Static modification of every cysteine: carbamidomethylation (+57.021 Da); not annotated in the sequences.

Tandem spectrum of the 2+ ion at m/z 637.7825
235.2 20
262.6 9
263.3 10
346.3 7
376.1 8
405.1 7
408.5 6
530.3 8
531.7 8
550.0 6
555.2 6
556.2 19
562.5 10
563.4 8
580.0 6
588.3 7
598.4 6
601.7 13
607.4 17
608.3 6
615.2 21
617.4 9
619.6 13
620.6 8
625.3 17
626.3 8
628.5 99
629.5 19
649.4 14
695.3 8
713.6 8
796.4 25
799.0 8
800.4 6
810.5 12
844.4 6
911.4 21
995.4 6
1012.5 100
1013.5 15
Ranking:
* YVTDFSGADGSR (confident)
Mods: none
Elemental formula: C54H79N15O21
Monoisotopic mass: 1273.5575 Da
Precursor mass error: -5.5 ppm
Matched intensity: 57%
Protein's organism: Serendipita vermifera
Observed mass: 1273.550 Da
Peptide ends: one end was not made by the enzyme
Peak identities: 235.2 is a2 | 263.3 is b2 | 346.3 is b3-H2O | 556.2 is y11²⁺ | 562.5 is y6 | 598.4 is a5 | 628.5 is p-H2O²⁺ | 649.4 is y7 | 695.3 is b6-H2O | 713.6 is b6 | 796.4 is y8 | 911.4 is y9 | 1012.5 is y10

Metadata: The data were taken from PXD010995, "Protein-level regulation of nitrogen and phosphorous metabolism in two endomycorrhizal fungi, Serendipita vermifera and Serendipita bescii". Sampled organism(s): Serendipita vermifera MAFF 305830. Conditions of this sample: method: 2D LC-MS/MS, LTQ Orbitrap. Digestion enzyme: trypsin. Fragments were measured at unit resolution, so match them within 0.5 m/z.